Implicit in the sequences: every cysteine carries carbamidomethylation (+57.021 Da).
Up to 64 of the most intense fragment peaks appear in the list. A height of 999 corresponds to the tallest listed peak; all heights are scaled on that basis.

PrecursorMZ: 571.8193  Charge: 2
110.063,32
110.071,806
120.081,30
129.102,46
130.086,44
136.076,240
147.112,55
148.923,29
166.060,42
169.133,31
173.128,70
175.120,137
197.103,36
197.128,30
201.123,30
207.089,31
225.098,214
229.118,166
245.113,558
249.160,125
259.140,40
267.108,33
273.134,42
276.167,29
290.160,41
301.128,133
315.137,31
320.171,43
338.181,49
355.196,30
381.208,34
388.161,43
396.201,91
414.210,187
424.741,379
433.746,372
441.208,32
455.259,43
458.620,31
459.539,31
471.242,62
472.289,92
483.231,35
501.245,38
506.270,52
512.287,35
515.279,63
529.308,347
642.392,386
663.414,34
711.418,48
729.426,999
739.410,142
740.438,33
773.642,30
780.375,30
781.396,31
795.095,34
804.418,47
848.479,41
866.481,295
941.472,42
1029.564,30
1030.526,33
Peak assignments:
175.120,y1
276.167,y2
472.289,y4
529.308,y5
642.392,y6
729.426,y7
866.481,y8
433.746,y8^2
1029.564,y9
515.279,y9^2
414.210,b3
501.245,b4
455.259,y4-17
512.287,y5-17
711.418,y7-18
848.479,y8-18
424.741,y8-18^2
506.270,y9-18^2
259.140,b2-18
396.201,b3-18
483.231,b4-18
249.160,a2
169.133,int PV-28
173.128,int SL-28
197.103,int HS-28
197.128,int PV
201.123,int SL
207.089,int HS-18
225.098,int HS
273.134,int YH-28
301.128,int YH
320.171,int HSL-18
338.181,int HSL
355.196,int SLGP
388.161,int YHS
110.071,imm. H
136.076,imm. Y
ID: LYHSLGPVTR - almost certain, 99%
Chemical formula: C52H83N15O14
Monoisotopic mass: 1141.6244 Da
Precursor error: -0.3 ppm
Bond coverage: 8 of 9
Observed mass: 1141.624 Da
Order not fixed by the main ion series: P7-V8

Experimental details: Sample details: run type: standard. The experiment used HCD for fragmentation. No biological sample was used; the peptides were synthesised.